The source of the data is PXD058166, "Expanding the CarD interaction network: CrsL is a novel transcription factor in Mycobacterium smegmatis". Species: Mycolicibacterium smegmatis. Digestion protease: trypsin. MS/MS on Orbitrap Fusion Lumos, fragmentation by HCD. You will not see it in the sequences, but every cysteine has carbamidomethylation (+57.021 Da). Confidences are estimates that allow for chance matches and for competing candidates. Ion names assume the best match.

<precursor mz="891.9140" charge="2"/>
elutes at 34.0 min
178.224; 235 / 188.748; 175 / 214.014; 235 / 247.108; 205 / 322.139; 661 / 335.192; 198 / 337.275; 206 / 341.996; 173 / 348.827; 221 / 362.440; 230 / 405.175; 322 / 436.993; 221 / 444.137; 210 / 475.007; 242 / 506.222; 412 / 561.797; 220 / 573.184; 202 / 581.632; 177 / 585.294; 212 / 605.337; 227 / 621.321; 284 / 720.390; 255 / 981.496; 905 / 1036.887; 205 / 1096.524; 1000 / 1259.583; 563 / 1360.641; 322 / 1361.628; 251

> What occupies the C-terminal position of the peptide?
Lysine, symbol K.

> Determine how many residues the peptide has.
Residues: 17.

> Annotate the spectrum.
335.192 y3 | 621.321 y6 | 720.390 y7 | 981.496 y10 | 1096.524 y11 | 1259.583 y12 | 1360.641 y13 | 322.139 b3 | 405.175 b4-H2O | 506.222 b5-H2O

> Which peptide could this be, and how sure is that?
TGYTTYDGGFVNTASTK
Chance of being right: 99%
Other candidates: none

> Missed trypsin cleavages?
There are none.

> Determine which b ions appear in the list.
b3.